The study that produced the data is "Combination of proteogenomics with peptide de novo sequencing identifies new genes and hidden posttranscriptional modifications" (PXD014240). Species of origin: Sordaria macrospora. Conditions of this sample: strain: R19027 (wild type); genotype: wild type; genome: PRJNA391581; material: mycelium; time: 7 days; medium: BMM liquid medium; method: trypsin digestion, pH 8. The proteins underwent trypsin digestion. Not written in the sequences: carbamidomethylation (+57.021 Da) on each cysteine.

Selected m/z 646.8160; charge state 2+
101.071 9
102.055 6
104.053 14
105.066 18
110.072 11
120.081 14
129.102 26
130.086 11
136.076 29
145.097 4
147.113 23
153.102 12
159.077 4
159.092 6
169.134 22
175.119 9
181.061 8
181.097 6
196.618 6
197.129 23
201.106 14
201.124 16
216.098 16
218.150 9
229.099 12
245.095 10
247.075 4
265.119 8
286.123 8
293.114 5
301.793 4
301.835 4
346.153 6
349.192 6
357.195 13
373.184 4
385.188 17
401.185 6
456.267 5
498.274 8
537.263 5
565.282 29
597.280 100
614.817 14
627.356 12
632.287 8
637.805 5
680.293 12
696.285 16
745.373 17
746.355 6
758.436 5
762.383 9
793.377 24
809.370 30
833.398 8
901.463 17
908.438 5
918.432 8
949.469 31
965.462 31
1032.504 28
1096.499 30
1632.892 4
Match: VPMGVLSEDM[Oxidation]AK 60%; alternatively VPM[Oxidation]GVLSEDMAK 40%
Measured neutral mass: 1291.617 Da
Assignments under the best match:
101.071 9 unassigned
102.055 6 E immonium
104.053 14 M immonium
105.066 18 unassigned
110.072 11 unassigned
120.081 14 unassigned
129.102 26 y(1)-H2O+
130.086 11 y(1)-NH3+
136.076 29 unassigned
145.097 4 unassigned
147.113 23 y(1)+
153.102 12 unassigned
159.077 4 unassigned
159.092 6 unassigned
169.134 22 a(2)+
175.119 9 unassigned
181.061 8 unassigned
181.097 6 unassigned
196.618 6 unassigned
197.129 23 b(2)+
201.106 14 unassigned
201.124 16 y(2)-NH3+
216.098 16 unassigned
218.150 9 y(2)+
229.099 12 unassigned
245.095 10 unassigned
247.075 4 unassigned
265.119 8 unassigned
286.123 8 internal PMG
293.114 5 unassigned
301.793 4 unassigned
301.835 4 unassigned
346.153 6 unassigned
349.192 6 unassigned
357.195 13 a(4)+
373.184 4 unassigned
385.188 17 b(4)+
401.185 6 unassigned
456.267 5 unassigned
498.274 8 internal PMGVL
537.263 5 unassigned
565.282 29 y(11)-CH4SO++
597.280 100 y(11)++
614.817 14 p-CH4SO++
627.356 12 unassigned
632.287 8 y(6)-CH4SO+
637.805 5 p-H2O++
680.293 12 unassigned
696.285 16 y(6)+
745.373 17 y(7)-CH4SO+
746.355 6 unassigned
758.436 5 unassigned
762.383 9 unassigned
793.377 24 unassigned
809.370 30 y(7)+
833.398 8 unassigned
901.463 17 y(9)-CH4SO+
908.438 5 y(8)+
918.432 8 unassigned
949.469 31 unassigned
965.462 31 y(9)+
1032.504 28 y(10)-CH4SO+
1096.499 30 y(10)+
1632.892 4 unassigned